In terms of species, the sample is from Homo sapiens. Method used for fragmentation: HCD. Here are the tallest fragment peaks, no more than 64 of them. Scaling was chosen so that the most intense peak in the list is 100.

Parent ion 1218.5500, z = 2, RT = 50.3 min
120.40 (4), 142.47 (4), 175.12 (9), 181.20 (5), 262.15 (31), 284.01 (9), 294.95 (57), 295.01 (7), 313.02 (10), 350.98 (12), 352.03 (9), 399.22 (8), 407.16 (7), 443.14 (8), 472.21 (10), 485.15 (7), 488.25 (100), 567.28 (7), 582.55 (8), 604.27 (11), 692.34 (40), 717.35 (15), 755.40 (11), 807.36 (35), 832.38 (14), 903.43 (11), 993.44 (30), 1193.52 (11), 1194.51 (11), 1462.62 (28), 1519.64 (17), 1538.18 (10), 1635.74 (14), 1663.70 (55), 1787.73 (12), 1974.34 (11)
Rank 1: IGLDSSSIGSGPGDAEADDGFPESR, probability 0.90
Modifications: none
Theoretical neutral mass: 2435.0725 Da
Error: +5.3 ppm
Cleavages seen: 10 of 24
Source protein: Rho-associated protein kinase 2 (ROCK2, O75116)
Protein positions: 1128-1152
Organism: Homo sapiens
Measured neutral mass: 2435.085 Da
Residues the ladder does not order: I1-D4, S5-I8, G9-S10, P12-D14, A15-E16, A17-D19, G20-F21, P22-E23
Marked peaks:
y1	175.12
y2	262.15
b4	399.22
y4	488.25
y6	692.34
b8-H2O	755.40
y9	993.44
y11	1193.52
y14	1462.62
y15	1519.64
y17	1663.70